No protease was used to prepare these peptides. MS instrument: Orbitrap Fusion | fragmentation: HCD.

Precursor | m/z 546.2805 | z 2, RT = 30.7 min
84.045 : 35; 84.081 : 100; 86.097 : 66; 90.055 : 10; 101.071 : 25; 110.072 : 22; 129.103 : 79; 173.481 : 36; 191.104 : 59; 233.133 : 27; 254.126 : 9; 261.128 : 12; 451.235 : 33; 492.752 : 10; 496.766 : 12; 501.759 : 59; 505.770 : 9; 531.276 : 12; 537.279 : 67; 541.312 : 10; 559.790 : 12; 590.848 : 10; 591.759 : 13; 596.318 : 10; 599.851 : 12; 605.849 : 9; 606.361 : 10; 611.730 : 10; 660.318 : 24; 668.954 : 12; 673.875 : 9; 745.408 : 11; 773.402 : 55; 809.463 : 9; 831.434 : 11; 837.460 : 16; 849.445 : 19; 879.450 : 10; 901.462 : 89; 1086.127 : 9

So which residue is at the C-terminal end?
Residue: alanine (A).

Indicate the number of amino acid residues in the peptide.
Length: 9 residues.

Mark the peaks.
90.055 y(1) +A, 191.104 y(2) +T, 831.434 y(7), 261.128 b(2) +M[+15.9949]L, 531.276 b(4) +NR, 660.318 b(5) +E, 773.402 b(6) +L, 901.462 b(7) +Q, 451.235 b(7)^2, 501.759 b(8)^2 +T, 596.318 b(5)-CH4SO, 837.460 b(7)-CH4SO, 492.752 b(8)-H2O^2, 233.133 a(2), 745.408 a(6), 537.279 prec-H2O^2, 84.045 imm E-H2O, 86.097 imm L/I, 101.071 imm Q

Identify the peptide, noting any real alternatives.
M[+15.9949]LNRELQTA
P(correct): 99%
Other possibilities: none found

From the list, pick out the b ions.
b2, b4, b5, b6, b7 and b8.

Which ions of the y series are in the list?
y1, y2 and y7.

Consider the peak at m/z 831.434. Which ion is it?
The peak at m/z 831.434 is the ion y(7), which here means the last 7 residues (NRELQTA), charge 1+.